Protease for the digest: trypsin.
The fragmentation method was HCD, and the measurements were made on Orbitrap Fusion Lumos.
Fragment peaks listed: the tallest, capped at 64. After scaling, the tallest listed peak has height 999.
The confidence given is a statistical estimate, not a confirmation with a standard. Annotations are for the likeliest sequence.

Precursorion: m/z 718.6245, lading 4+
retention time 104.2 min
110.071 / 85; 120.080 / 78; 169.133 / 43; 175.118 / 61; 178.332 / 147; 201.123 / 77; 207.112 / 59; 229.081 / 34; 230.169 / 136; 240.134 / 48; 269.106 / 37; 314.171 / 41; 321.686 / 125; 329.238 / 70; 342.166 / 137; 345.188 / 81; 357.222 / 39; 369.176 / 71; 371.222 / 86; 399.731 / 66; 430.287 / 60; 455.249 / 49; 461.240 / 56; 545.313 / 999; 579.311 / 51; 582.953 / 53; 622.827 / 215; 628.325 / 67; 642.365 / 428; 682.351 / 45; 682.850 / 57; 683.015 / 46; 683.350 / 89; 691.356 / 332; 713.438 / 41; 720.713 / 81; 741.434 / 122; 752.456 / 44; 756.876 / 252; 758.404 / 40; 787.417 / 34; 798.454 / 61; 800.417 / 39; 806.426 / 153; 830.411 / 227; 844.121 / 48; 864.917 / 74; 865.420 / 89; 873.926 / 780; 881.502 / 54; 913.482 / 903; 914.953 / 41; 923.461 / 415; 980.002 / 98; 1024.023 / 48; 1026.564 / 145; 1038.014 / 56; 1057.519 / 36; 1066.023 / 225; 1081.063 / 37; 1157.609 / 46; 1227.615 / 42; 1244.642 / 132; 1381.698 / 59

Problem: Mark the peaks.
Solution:
* 175.12 = y1
* 752.46 = y4
* 881.50 = y5
* 1157.61 = y7
* 579.31 = y7²⁺
* 1244.64 = y8
* 622.83 = y8²⁺
* 1381.70 = y9
* 691.36 = y9²⁺
* 461.24 = y9³⁺
* 756.88 = y10²⁺
* 830.41 = y11²⁺
* 873.93 = y12²⁺
* 582.95 = y12³⁺
* 923.46 = y13²⁺
* 980.00 = y14²⁺
* 1066.02 = y16²⁺
* 329.24 = b1
* 430.29 = b2
* 545.31 = b3
* 642.37 = b4
* 741.43 = b5
* 798.45 = b6
* 913.48 = b7
* 1026.56 = b8
* 1227.62 = y8-NH3
* 682.35 = y9-H2O²⁺
* 864.92 = y12-H2O²⁺
* 865.42 = y12-NH3²⁺
* 914.95 = y13-NH3²⁺
* 1057.52 = y16-NH3²⁺
* 713.44 = a5
* 269.11 = int. MH
* 369.18 = int. DPVG
* 110.07 = imm. H
* 120.08 = imm. F
* 230.17 = intact tag
* 682.85 = y9-H2O²⁺ 13C
* 683.35 = y9-H2O²⁺ 13C2

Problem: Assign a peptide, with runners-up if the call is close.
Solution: [TMT6plex]-VTDPVGDIVSFMHSFEEK[TMT6plex]YGR (0.99)

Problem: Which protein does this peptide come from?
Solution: FAS-associated factor 2 (FAF2, Q96CS3), residues 129 to 149.